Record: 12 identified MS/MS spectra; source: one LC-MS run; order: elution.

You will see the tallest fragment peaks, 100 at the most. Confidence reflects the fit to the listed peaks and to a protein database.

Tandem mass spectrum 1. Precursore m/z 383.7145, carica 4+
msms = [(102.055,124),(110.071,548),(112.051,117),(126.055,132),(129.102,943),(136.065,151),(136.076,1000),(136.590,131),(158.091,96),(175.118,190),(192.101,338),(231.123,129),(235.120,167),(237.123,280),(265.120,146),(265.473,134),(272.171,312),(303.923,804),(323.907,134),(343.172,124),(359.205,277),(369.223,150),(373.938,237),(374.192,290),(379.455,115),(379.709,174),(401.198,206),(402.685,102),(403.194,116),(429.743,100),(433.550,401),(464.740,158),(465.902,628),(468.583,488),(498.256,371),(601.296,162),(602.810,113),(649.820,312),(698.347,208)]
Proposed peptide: KHGLTHEELKSPR
Estimated probability: 0.90
Fragment annotation: y1+ +R 175.118, y2+ +P 272.171, y2++ 136.590, y3+ +S 359.205, y7++ 429.743, y12+++ 468.583, y1-NH3+ 158.091, parent-NH3++++ 379.455, Imm-E 102.055, Imm-H 110.071, parent-NH3++++ iso1 379.709

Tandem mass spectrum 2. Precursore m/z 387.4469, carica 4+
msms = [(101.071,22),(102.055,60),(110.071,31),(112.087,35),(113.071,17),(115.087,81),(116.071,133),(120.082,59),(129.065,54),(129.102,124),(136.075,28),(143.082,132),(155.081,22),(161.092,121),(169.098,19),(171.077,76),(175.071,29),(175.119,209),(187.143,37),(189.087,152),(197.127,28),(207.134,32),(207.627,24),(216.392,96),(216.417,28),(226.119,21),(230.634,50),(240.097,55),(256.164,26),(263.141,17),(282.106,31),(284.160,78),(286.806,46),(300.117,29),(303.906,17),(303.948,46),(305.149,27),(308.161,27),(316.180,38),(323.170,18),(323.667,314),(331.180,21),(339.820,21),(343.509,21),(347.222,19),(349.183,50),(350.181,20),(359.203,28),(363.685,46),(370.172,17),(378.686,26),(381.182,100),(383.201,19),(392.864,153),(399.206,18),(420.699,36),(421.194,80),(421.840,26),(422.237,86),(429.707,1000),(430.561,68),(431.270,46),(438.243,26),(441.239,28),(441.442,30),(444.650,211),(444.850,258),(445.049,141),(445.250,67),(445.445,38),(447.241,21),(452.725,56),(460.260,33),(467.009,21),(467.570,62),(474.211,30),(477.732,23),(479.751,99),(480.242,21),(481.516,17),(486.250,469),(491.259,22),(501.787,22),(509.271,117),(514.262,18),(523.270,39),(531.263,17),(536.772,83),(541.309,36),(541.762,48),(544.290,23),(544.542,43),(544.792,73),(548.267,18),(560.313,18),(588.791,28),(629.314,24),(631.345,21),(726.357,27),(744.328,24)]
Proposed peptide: EQLMREEAEQKR
Estimated probability: 0.90
Fragment annotation: y1+ +R 175.119, y3+ +QK 431.270, y4+ +E 560.313, y5+ +A 631.345, y5++ 316.180, y8++ +REE 523.270, y8+++ 349.183, y9++ +M 588.791, y9+++ 392.864, y10+++ +L 430.561, y10++++ 323.170, y3-NH3++ 207.627, y8-H2O++ 514.262, b2-H2O+ 240.097, a1+ 102.055, Imm-Q 101.071, Imm-R-NH3 112.087

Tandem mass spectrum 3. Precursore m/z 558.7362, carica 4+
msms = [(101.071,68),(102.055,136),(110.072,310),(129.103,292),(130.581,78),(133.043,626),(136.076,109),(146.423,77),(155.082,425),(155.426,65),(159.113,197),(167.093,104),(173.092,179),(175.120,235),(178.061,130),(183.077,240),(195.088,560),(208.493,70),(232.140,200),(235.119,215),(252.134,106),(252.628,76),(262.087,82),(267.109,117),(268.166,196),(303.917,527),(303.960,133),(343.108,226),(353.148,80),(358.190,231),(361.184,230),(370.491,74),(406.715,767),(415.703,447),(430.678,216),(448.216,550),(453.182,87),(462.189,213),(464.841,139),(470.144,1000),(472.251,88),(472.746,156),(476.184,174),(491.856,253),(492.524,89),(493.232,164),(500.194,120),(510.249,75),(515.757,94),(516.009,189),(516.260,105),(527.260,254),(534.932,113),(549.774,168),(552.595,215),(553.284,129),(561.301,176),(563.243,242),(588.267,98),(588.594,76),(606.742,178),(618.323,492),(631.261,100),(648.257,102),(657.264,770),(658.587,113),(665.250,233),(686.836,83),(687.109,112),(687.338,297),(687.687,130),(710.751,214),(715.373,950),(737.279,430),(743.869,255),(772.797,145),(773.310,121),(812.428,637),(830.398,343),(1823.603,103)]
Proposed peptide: GHC(cam)DPHTGHC(cam)TC(cam)PPGLSGER
Estimated probability: 0.99
Fragment annotation: y1+ +R 175.120, y3+ +GE 361.184, y4+ +S 448.216, y5+ +L 561.301, y6+ +G 618.323, y7+ +P 715.373, y7++ 358.190, y8+ +P 812.428, y8++ 406.715, y16+++ 588.267, b2+ +GH 195.088, b3++ +C(cam) 178.061, b4+ +D 470.144, b9++ 500.194, b12++ +C(cam)TC(cam) 710.751, a2+ 167.093, int(PPG) 252.134, int(PGL) 268.166, Imm-E 102.055, Imm-H 110.072, Imm-C(cam) 133.043

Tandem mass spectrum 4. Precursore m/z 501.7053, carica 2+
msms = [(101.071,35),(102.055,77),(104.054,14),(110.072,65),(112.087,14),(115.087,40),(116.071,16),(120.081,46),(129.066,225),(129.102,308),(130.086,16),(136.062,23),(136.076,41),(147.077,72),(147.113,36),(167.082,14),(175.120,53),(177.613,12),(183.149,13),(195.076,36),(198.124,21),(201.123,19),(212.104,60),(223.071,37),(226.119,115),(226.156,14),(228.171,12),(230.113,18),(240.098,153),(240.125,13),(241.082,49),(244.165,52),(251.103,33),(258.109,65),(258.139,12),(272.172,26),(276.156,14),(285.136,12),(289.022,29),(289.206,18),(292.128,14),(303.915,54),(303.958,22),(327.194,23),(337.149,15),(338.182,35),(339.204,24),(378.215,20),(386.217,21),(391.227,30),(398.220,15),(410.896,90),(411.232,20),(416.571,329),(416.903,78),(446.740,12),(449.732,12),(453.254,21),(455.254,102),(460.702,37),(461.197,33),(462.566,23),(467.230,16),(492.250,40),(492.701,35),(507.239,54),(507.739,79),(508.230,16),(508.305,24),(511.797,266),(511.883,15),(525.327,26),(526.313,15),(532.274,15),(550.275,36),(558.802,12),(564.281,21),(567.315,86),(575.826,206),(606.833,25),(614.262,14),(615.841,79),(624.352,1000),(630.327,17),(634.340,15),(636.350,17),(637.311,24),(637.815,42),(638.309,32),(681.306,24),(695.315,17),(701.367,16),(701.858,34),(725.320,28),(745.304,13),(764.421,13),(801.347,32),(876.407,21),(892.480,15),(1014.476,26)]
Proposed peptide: QEMM(ox)EYR
Estimated probability: 0.90
Fragment annotation: y1+ +R 175.120, y2+ +Y 338.182, y3+ +E 467.230, y4+ +M(ox) 614.262, y5+ +M 745.304, b2+ +QE 258.109, y5-CH4SO+ 681.306, b2-H2O+ 240.098, b2-NH3+ 241.082, a1+ 101.071, a2+ 230.113, parent-H2O++ 492.701, Imm-E 102.055, Imm-M 104.054, Imm-R-NH3 112.087, Imm-Y 136.076

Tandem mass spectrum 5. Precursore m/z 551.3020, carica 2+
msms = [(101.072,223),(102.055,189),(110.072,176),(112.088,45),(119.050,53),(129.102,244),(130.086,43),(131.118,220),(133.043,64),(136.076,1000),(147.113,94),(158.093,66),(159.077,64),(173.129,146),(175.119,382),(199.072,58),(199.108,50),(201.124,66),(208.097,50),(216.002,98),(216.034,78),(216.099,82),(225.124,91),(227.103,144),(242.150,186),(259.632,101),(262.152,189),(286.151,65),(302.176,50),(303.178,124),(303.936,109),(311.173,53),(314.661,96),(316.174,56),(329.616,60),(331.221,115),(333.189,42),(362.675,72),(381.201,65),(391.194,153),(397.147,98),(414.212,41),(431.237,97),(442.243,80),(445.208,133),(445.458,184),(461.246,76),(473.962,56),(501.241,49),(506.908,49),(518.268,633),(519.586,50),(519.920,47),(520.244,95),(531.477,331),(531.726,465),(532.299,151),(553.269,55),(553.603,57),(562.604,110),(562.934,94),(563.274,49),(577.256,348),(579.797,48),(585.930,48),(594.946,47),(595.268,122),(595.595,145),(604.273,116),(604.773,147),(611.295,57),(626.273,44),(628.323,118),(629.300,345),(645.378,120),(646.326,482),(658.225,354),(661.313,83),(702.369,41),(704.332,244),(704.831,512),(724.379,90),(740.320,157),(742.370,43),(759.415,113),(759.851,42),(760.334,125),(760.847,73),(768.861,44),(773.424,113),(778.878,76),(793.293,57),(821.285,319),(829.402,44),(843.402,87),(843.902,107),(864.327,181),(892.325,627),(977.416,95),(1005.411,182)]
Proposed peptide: LSQQLAQASR
Estimated probability: 0.90
Fragment annotation: y1+ +R 175.119, y2+ +S 262.152, y3+ +A 333.189, y4+ +Q 461.246, y7+ +QLA 773.424, b2+ +LS 201.124, y1-NH3+ 158.093, y8-H2O++ 442.243, b3-H2O+ 311.173, a2+ 173.129, Imm-Q 101.072, Imm-R-NH3 112.088

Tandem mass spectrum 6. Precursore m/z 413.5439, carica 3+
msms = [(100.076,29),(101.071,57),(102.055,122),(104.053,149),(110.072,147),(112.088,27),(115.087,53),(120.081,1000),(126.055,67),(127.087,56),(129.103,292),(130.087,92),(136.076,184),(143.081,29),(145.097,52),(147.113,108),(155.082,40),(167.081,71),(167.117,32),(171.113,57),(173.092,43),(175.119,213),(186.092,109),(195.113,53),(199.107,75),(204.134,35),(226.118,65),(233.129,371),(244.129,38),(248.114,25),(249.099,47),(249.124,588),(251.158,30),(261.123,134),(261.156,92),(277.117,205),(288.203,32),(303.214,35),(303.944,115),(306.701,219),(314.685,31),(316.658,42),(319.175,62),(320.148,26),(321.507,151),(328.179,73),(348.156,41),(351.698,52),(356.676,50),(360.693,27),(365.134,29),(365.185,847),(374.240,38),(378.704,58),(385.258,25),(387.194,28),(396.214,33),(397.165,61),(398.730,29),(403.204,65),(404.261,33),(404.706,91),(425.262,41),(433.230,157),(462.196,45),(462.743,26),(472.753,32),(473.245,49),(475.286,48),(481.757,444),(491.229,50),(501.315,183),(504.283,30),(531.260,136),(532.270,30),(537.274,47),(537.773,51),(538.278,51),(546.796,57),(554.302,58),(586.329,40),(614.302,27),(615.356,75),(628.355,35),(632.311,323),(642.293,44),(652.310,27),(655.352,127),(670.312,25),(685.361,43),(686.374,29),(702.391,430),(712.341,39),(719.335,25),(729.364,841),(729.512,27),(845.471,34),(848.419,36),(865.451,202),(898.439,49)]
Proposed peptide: FEPYSNPTKR
Estimated probability: 0.99
Fragment annotation: y1+ +R 175.119, y2+ +K 303.214, y3+ +T 404.261, y4+ +P 501.315, y4++ 251.158, y5+ +N 615.356, y6+ +S 702.391, y6++ 351.698, y7+ +Y 865.451, y7++ 433.230, y8++ +P 481.757, y8+++ 321.507, b2+ +FE 277.117, y6-NH3+ 685.361, y7-NH3+ 848.419, y8-H2O++ 472.753, y8-NH3++ 473.245, y9-H2O++ 537.274, a2+ 249.124, int(PYS) 348.156, int(PYSN) 462.196, Imm-E 102.055, Imm-R-NH3 112.088, Imm-F 120.081, Imm-Y 136.076, y9-H2O++ iso1 537.773, y9-H2O++ iso2 538.278

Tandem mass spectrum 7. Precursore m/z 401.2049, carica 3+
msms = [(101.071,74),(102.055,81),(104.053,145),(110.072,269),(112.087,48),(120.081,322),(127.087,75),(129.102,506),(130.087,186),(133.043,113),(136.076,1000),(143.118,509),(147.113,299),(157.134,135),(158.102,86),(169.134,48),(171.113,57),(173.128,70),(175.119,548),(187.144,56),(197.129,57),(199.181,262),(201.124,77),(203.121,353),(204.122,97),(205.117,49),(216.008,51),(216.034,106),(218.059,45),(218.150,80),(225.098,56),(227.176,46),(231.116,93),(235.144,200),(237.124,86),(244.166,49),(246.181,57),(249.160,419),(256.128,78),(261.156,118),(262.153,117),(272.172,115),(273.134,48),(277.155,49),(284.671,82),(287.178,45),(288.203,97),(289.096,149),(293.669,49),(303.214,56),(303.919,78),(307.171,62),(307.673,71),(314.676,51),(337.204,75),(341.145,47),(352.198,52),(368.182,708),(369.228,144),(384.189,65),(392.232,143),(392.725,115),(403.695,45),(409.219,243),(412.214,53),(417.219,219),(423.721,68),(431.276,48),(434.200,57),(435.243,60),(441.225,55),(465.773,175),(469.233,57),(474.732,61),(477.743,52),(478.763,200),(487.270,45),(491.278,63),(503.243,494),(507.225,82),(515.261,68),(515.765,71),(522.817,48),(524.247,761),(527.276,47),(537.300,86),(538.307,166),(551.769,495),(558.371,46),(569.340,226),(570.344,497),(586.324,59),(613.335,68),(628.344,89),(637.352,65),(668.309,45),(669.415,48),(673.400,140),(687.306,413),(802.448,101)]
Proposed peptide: VPGDMEIERR
Estimated probability: 0.90
Fragment annotation: y1+ +R 175.119, y4++ +IER 287.178, y6++ +ME 417.219, y7++ +D 474.732, y8++ +G 503.243, y9++ +P 551.769, y9+++ 368.182, b2+ +VP 197.129, a2+ 169.134, Imm-E 102.055, Imm-M 104.053, Imm-R-NH3 112.087

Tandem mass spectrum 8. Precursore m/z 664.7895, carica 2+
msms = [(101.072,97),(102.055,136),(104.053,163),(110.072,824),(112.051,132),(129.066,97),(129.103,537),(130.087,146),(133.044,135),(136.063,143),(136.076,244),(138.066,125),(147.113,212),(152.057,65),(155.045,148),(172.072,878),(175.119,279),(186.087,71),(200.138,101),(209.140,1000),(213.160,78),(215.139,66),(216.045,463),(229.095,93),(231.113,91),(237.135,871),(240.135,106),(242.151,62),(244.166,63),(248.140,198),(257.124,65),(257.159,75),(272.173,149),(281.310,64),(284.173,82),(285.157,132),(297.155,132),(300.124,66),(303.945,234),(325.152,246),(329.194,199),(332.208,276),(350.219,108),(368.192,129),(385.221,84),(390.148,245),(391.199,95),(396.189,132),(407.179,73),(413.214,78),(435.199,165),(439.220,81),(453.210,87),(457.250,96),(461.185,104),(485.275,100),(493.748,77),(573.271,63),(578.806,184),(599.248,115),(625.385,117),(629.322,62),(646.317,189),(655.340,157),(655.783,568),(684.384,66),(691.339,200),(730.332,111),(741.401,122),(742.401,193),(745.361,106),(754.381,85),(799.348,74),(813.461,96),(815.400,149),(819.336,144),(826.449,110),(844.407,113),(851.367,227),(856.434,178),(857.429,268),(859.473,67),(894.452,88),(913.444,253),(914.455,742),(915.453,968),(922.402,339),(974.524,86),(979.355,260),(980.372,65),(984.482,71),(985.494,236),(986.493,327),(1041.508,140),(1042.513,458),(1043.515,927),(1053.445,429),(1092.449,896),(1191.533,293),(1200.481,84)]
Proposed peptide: HVLC(cam)GYC(cam)YEK
Estimated probability: 0.99
Fragment annotation: y1+ +K 147.113, y3+ +YE 439.220, y4+ +C(cam) 599.248, y6+ +GY 819.336, y7+ +C(cam) 979.355, y8+ +L 1092.449, y9+ +V 1191.533, b2+ +HV 237.135, b3+ +L 350.219, b6+ +C(cam)GY 730.332, b8+ +C(cam)Y 1053.445, y1-H2O+ 129.103, y1-NH3+ 130.087, b3-H2O+ 332.208, a2+ 209.140, parent-H2O++ 655.783, Imm-E 102.055, Imm-H 110.072, Imm-C(cam) 133.044, Imm-Y 136.076
Likely co-fragmented peptide: GGGLGQGVQGDAGPR (2+), giving b3+ 172.072, y1+ 175.119, y2+ 272.173, b4+ 285.157, y3+ 329.194, b9+ 754.381, y9+ 856.434, y10+ 984.482, y11+ 1041.508

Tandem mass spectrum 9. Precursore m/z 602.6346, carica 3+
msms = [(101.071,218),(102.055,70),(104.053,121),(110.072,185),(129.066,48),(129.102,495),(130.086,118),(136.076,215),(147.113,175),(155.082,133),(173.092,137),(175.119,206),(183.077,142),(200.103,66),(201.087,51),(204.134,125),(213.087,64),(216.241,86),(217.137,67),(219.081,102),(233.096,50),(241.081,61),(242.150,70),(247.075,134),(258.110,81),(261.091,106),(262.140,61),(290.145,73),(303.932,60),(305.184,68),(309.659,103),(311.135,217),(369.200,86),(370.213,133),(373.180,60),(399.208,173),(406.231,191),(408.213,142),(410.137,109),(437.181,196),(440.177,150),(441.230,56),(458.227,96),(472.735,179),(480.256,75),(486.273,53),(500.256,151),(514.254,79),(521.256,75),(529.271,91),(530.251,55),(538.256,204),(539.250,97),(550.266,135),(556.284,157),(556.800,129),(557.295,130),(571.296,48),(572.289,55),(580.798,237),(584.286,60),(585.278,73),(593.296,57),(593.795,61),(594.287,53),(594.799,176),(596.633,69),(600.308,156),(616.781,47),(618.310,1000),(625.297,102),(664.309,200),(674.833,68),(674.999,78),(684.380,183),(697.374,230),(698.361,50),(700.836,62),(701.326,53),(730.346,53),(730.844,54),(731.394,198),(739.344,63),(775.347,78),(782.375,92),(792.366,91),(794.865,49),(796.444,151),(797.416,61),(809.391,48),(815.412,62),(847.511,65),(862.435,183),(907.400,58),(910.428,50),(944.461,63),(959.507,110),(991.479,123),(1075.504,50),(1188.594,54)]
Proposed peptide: LNRGDKMEMLPDTTGK
Estimated probability: 0.99
Fragment annotation: y1+ +K 147.113, y2+ +G 204.134, y3+ +T 305.184, y4+ +T 406.231, y5+ +D 521.256, y6+ +P 618.310, y6++ 309.659, y7+ +L 731.394, y8+ +M 862.435, y9+ +E 991.479, b5+ 556.284, b6+ +K 684.380, b7++ +M 408.213, b8+ +E 944.461, b8++ 472.735, b9+ +M 1075.504, b9++ 538.256, b10+ +L 1188.594, b10++ 594.799, b12++ +PD 700.836, y1-H2O+ 129.102, y1-NH3+ 130.086, b7-H2O+ 797.416, b7-H2O++ 399.208, parent-H2O+++ 596.633, Imm-E 102.055, Imm-M 104.053
Likely co-fragmented peptide: DMYVNTIGHR (2+), giving y1+ 175.119, b2+ 247.075, y3+ 369.200, b3+ 410.137, y6+ 697.374, y7+ 796.444, y8+ 959.507

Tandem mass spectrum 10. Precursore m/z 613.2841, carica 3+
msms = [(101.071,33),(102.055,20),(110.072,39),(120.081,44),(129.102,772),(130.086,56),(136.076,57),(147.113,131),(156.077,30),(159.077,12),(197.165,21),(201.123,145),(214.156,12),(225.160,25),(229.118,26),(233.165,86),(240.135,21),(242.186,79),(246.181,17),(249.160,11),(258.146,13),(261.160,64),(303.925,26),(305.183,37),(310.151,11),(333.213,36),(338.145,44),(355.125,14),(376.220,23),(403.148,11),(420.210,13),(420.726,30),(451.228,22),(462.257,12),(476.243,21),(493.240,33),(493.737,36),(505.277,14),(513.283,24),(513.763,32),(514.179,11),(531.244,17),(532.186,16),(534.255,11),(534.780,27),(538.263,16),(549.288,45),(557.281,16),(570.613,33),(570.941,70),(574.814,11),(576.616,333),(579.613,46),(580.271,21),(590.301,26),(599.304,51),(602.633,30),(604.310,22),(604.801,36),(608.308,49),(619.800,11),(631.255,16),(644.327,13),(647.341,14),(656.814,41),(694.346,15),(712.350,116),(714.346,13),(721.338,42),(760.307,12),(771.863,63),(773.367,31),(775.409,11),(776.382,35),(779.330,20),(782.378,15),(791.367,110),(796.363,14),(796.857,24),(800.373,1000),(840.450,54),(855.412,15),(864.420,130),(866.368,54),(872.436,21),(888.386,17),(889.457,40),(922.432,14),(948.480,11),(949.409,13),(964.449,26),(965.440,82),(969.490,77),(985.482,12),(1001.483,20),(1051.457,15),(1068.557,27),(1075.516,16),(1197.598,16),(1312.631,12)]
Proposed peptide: DIQENYGQDYVHTQK
Estimated probability: 0.90
Fragment annotation: y1+ +K 147.113, y3+ +TQ 376.220, y4+ +H 513.283, y6+ +YV 775.409, y9+ +GQD 1075.516, y9++ 538.263, y10++ +Y 619.800, b2+ +DI 229.118, y1-H2O+ 129.102, y1-NH3+ 130.086, y2-NH3+ 258.146, y7-H2O+ 872.436, y8-NH3+ 1001.483, y13-H2O++ 796.363, y13-NH3++ 796.857, a2+ 201.123, Imm-Q 101.071, Imm-E 102.055, Imm-H 110.072, Imm-Y 136.076

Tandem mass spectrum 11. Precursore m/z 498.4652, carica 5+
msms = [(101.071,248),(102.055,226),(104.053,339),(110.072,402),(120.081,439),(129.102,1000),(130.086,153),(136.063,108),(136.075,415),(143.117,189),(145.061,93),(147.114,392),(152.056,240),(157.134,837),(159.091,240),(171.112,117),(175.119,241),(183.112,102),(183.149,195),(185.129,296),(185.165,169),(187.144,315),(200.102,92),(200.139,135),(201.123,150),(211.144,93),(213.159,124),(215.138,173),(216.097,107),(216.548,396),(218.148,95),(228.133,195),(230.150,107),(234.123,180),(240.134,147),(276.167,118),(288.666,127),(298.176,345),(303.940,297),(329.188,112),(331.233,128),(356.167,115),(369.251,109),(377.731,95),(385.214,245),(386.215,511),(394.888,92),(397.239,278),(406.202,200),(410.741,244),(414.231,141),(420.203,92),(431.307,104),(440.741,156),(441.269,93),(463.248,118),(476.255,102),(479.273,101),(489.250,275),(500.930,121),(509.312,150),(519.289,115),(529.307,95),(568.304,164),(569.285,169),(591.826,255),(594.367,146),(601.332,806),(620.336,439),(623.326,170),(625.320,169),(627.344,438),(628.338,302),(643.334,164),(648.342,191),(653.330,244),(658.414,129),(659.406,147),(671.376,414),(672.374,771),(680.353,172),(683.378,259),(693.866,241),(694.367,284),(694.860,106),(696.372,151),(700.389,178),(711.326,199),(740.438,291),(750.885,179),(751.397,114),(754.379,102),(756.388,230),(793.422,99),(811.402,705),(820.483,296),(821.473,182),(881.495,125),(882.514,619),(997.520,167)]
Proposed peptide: EKAVTNMTLNFGPQHPAAHGVLR
Estimated probability: 0.90
Fragment annotation: y1+ +R 175.119, y8+ 820.483, y8++ 410.741, y9++ +H 479.273, y11++ +PQ 591.826, y11+++ 394.888, y12++ +G 620.336, y13++ +F 693.866, y14++ +N 750.885, y14+++ 500.930, b3+ +EKA 329.188, b5+ +VT 529.307, b6+ +N 643.334, b11++ 625.320, b2-H2O+ 240.134, a1+ 102.055, a2+ 230.150, Imm-Q 101.071, Imm-M 104.053, Imm-H 110.072, Imm-F 120.081, y13++ iso1 694.367

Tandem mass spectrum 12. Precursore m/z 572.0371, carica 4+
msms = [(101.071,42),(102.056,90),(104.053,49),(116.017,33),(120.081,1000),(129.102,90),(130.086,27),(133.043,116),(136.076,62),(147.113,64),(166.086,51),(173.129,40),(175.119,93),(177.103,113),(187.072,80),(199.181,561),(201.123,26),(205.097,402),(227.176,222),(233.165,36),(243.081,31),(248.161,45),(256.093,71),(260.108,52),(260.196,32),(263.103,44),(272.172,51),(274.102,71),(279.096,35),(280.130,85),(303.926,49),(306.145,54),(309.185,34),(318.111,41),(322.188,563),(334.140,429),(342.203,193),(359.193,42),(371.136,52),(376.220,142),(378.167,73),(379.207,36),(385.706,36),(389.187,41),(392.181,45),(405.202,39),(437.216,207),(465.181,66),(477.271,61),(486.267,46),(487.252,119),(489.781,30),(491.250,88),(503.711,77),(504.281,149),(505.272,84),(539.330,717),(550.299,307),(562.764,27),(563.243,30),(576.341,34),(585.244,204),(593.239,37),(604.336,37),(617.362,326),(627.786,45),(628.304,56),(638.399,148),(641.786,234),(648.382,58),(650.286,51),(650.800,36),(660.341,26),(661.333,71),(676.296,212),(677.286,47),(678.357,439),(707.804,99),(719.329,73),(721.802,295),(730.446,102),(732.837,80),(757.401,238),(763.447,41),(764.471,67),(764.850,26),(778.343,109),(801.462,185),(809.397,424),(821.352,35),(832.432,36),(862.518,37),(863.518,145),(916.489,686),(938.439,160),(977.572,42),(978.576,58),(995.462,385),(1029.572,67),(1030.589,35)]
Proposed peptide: VSMHQDNHGYIC(cam)LLIQGATK
Estimated probability: 0.99
Fragment annotation: y1+ +K 147.113, y2+ +T 248.161, y4+ +GA 376.220, y5+ +Q 504.281, y6+ +I 617.362, y6++ 309.185, y7+ +L 730.446, b9++ 503.711, b10++ +Y 585.244, b11++ +I 641.786, b12++ +C(cam) 721.802, b13++ +L 778.343, y1-H2O+ 129.102, y1-NH3+ 130.086, y4-NH3+ 359.193, y5-H2O+ 486.267, y5-NH3+ 487.252, Imm-Q 101.071, Imm-M 104.053, Imm-C(cam) 133.043, Imm-Y 136.076

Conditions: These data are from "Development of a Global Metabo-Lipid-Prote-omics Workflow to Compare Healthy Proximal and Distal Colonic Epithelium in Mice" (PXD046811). The sample was obtained from Mus musculus. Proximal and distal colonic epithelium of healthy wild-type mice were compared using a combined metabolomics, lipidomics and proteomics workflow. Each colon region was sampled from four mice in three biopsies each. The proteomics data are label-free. Conditions of this sample: genotype: wild type; health: healthy. Digestion: trypsin. Spectra were recorded on Q Exactive HF-X using HCD fragmentation.